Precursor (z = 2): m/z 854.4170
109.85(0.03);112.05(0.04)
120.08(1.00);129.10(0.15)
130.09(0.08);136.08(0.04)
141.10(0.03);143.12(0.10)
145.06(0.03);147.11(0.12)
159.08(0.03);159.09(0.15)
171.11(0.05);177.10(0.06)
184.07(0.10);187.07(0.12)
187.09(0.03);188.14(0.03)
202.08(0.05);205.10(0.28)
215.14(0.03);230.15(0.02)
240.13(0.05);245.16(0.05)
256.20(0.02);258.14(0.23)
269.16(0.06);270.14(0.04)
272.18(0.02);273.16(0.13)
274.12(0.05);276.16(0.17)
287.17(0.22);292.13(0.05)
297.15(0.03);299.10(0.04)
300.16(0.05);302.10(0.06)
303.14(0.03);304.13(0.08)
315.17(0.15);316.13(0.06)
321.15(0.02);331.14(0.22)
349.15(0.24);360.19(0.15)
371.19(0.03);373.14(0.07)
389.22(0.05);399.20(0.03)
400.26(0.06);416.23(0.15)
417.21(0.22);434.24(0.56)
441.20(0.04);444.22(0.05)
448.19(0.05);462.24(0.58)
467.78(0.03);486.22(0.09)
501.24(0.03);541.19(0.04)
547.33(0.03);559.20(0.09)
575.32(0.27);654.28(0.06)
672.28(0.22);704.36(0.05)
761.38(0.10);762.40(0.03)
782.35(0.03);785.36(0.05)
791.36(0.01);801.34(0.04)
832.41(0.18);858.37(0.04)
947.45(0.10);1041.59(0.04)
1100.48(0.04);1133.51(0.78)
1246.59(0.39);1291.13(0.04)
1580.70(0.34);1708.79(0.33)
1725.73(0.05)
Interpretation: FGSGILGEDAGELWEK 99%
Formula: C77H114N18O26 | Calculated mass: 1706.8152 Da | Precursor error: +2.5 ppm | Explained intensity: 67% | Bonds covered: 13 of 15 | Protein: 4-carboxymuconolactone decarboxylase (pcaC_2, S6A8Q6) | Position in protein: 13-28 | Measured neutral mass: 1706.819 Da
Peak identities: 120.08 (immonium F), 129.10 (y1-H2O), 130.09 (y1-NH3), 143.12 (int. GI-CO), 145.06 (int. GS), 147.11 (y1), 159.08 (int. GE-CO), 159.09 (immonium W), 171.11 (int. GI), 177.10 (a2), 184.07 (int. GSG-H2O), 187.07 (int. GE), 187.09 (b2-H2O), 202.08 (int. GSG), 205.10 (b2), 258.14 (y2-H2O), 274.12 (b3-H2O), 276.16 (y2), 292.13 (b3), 302.10 (int. GED), 315.17 (int. GSGI), 316.13 (int. WE), 321.15 (a4), 331.14 (b4-H2O), 349.15 (b4), 371.19 (int. AGEL), 373.14 (int. GEDA), 434.24 (a5), 444.22 (b5-H2O), 462.24 (b5), 547.33 (a6), 575.32 (b6), 704.36 (y5), 761.38 (b8), 832.41 (y7), 947.45 (b10), 1133.51 (b12), 1246.59 (b13)

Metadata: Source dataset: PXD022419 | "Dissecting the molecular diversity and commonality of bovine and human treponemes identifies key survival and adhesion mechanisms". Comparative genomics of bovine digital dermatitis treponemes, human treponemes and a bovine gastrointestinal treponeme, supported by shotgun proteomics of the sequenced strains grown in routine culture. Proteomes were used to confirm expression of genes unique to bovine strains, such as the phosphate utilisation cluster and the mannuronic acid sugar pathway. Conditions of this sample: organism: Treponema pedis; material: cell pellet. Proteins were digested with trypsin. The data come from Q Exactive.